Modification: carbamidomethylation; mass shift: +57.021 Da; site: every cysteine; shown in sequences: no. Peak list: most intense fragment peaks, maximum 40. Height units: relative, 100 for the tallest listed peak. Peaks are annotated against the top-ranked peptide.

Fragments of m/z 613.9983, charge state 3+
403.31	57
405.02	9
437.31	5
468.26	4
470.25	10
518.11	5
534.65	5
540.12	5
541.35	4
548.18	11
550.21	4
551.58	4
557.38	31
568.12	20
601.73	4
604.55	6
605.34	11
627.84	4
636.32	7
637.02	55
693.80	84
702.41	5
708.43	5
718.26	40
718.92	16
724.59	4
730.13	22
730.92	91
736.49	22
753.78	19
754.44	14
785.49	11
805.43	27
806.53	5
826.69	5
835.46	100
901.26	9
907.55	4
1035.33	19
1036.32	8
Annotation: 437.31 (y3 +QQR[+6.0201]); 708.43 (y6 +SAI); 805.43 (y7 +P); 403.31 (y7++); 470.25 (y8++ +K[+6.0201]); 534.65 (y9++ +E); 637.02 (y11++ +GF); 718.26 (y12++ +Y); 753.78 (y13++ +A); 835.46 (y14++ +Y); 557.38 (y14+++); 405.02 (b4); 568.12 (b5 +Y); 901.26 (b8 +GFE); 1035.33 (b9 +K[+6.0201]); 518.11 (b9++); 702.41 (b13++); 627.84 (y11-H2O++); 540.12 (a5); 806.53 (y7 isotope); 1036.32 (b9 isotope)
Sequence: GIYAYGFEK[+6.0201]PSAIQQR[+6.0201] (near certain, 99%)
PTMs: a heavy SILAC label on K9 and a heavy SILAC label on R16
Elemental formula: C72[13C]12H126N22O24
Precursor mass error: +0.7 ppm
Bonds covered: 9 of 15
Precursor neutral mass: 1838.973 Da

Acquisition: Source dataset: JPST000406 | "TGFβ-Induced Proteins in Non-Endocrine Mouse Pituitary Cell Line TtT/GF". Derived from Mus musculus. The proteins had been digested by trypsin. Mass spectrometer used: LTQ Orbitrap. Fragment masses are of low resolution, good to about 0.5 m/z.